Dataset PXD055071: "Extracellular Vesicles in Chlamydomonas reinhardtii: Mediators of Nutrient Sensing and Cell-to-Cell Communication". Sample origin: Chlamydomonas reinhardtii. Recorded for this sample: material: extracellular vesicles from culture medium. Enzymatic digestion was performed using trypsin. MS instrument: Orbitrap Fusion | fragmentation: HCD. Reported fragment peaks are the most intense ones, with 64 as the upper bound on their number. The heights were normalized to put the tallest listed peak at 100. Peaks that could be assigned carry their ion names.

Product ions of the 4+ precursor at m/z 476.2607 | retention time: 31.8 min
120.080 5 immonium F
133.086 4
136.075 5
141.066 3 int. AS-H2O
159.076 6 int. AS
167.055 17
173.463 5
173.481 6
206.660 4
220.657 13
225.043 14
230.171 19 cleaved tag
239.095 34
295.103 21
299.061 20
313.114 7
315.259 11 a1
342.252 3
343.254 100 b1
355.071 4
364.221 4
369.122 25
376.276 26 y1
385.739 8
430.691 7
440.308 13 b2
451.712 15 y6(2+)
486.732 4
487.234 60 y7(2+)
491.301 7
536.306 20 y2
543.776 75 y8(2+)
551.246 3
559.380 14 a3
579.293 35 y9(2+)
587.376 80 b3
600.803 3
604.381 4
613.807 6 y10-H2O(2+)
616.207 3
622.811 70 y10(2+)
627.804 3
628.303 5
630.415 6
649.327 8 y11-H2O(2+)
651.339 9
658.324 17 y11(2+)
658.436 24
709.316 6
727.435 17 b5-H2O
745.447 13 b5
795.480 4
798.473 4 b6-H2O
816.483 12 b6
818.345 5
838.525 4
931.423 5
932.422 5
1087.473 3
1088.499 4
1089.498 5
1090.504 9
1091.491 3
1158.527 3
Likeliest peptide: [TMT6plex]-LPFASALATGADC[Carbamidomethyl]K[TMT6plex] + a sodium ion in place of a proton (+21.982 Da) (site open) 90%
Observed mass: 1901.014 Da